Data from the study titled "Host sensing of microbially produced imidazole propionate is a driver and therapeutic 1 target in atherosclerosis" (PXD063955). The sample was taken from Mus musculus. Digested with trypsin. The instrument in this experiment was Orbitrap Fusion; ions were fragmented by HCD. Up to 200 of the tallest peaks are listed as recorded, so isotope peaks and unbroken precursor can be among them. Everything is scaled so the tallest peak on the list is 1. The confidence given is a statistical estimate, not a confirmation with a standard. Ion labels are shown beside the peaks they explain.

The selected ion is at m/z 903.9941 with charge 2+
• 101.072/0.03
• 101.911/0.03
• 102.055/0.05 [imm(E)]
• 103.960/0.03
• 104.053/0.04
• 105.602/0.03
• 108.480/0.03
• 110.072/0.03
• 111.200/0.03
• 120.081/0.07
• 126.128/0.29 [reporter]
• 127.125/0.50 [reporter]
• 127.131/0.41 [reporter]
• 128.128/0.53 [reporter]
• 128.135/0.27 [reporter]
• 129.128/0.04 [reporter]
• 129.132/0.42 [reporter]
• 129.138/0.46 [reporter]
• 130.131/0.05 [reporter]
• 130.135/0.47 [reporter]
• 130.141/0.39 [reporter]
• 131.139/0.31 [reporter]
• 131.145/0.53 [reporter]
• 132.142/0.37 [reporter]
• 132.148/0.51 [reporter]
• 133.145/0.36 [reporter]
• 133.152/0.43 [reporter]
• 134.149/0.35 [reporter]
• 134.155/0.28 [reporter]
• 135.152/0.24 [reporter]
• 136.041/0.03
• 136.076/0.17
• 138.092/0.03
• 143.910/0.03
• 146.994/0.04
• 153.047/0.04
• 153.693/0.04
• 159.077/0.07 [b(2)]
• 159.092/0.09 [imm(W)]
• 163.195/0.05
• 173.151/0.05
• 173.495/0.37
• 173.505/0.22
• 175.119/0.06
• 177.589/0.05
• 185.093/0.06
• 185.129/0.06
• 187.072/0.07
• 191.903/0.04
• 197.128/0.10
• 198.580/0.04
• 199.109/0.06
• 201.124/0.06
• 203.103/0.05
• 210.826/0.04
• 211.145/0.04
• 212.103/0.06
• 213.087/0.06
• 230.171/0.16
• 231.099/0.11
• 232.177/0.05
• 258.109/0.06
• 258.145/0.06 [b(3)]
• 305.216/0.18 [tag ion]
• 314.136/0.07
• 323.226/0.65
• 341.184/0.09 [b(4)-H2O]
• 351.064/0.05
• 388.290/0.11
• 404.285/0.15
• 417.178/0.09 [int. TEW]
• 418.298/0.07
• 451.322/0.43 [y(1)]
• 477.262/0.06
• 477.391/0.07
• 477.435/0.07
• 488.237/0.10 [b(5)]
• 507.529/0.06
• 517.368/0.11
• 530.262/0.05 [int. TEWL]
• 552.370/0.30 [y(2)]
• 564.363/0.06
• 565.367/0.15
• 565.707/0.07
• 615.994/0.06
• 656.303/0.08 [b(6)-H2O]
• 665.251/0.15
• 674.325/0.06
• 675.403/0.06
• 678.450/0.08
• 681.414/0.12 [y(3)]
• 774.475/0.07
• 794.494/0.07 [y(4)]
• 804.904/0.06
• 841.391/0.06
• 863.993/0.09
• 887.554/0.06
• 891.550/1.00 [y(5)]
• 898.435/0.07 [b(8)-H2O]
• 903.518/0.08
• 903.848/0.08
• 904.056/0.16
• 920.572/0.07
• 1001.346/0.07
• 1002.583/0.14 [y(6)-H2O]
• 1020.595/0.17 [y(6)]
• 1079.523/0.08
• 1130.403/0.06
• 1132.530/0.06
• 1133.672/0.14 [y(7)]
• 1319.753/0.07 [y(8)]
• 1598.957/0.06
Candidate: TGVTEWLEPLETK(tmtpro), probability 99%
Calculated mass: 1805.9736 Da | Explained intensity: 64% | Bonds covered: 10 of 12 | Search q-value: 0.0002 | Protein match: Protein zwilch homolog (Zwilch, Q8R060) | Measured neutral mass: 1805.974 Da | Residues whose order the peaks leave open: T1-G2, T4-E5